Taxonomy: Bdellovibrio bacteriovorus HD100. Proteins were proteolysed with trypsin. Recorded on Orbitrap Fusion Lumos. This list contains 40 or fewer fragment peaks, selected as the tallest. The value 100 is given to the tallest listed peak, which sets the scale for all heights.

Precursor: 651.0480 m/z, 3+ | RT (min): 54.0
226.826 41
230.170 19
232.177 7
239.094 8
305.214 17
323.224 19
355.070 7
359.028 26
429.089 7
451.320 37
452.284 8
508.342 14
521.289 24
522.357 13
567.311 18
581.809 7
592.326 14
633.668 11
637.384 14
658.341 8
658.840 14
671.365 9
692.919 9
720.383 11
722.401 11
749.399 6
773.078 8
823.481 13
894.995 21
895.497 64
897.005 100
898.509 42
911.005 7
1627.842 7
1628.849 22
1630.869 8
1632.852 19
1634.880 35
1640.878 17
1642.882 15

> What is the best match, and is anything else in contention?
- [+304.2071]-FDEK[+304.2071]SVEGK[+304.2071] (confidence 99%)

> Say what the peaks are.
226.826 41 n/a
230.170 19 n/a
232.177 7 n/a
239.094 8 n/a
305.214 17 intact tag
323.224 19 n/a
355.070 7 n/a
359.028 26 n/a
429.089 7 n/a
451.320 37 y1
452.284 8 b1
508.342 14 y2
521.289 24 n/a
522.357 13 n/a
567.311 18 b2
581.809 7 n/a
592.326 14 n/a
633.668 11 n/a
637.384 14 y3
658.341 8 n/a
658.840 14 n/a
671.365 9 n/a
692.919 9 y7++
720.383 11 n/a
722.401 11 b7++
749.399 6 n/a
773.078 8 n/a
823.481 13 y5
894.995 21 n/a
895.497 64 n/a
897.005 100 n/a
898.509 42 n/a
911.005 7 n/a
1627.842 7 n/a
1628.849 22 n/a
1630.869 8 n/a
1632.852 19 n/a
1634.880 35 n/a
1640.878 17 n/a
1642.882 15 n/a

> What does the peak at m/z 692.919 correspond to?
m/z 692.919 is y7++: the last 7 residues (EKSVEGK), charge 2+.

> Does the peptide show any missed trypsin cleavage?
1 altogether: after K4.